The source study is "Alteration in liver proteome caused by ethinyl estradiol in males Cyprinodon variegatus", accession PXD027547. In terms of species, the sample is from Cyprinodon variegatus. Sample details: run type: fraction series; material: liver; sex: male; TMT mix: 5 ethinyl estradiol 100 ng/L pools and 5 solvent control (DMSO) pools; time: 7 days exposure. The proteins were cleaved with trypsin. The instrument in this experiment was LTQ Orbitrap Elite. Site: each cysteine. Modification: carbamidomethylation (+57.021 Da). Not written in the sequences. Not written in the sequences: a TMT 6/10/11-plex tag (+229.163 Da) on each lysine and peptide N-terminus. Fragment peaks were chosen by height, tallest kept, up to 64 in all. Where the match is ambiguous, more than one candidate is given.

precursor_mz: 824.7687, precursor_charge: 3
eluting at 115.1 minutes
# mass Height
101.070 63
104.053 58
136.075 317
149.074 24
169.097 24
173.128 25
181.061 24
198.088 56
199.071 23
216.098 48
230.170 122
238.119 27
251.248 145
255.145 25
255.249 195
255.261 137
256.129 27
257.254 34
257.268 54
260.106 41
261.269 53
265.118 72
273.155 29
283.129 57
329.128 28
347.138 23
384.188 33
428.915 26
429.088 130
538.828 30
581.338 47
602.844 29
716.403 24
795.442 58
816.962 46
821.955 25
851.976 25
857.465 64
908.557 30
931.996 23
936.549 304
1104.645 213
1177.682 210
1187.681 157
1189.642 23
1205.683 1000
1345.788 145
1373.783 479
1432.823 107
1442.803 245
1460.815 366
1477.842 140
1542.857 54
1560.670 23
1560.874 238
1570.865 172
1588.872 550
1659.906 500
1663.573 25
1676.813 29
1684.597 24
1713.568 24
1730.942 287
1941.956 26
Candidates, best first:
1. GEYKPATPASQAAMQSLYT	0.99
Mods: only the fixed ones | Elemental formula: C104[13C]8H176N24[15N]2O34S | Calculated mass: 2471.2772 Da | Mass error: +2.9 ppm | Cleavages seen: 9 of 18 | Observed mass: 2471.284 Da | Residues the ladder does not order: G1-K4, P5-A6, P8-A9, M14-L17, Y18-T19
Peak labels: [(283.129, "y2+"), (936.549, "b4+"), (1104.645, "b6+"), (1205.683, "b7+"), (1373.783, "b9+"), (1460.815, "b10+"), (1588.872, "b11+"), (1659.906, "b12+"), (1730.942, "b13+"), (265.118, "y2-H2O+"), (1187.681, "b7-H2O+"), (1442.803, "b10-H2O+"), (1570.865, "b11-H2O+"), (857.465, "b13-NH3++"), (908.557, "a4+"), (1345.788, "a9+"), (1432.823, "a10+"), (1560.874, "a11+"), (169.097, "internal PA"), (198.088, "internal SQ-H2O"), (216.098, "internal SQ"), (238.119, "internal PAS-H2O"), (256.129, "internal PAS"), (260.106, "internal MQ"), (329.128, "internal MQS-H2O"), (347.138, "internal MQS"), (384.188, "internal PASQ"), (101.070, "immonium Q"), (104.053, "immonium M"), (136.075, "immonium Y"), (230.170, "intact tag")]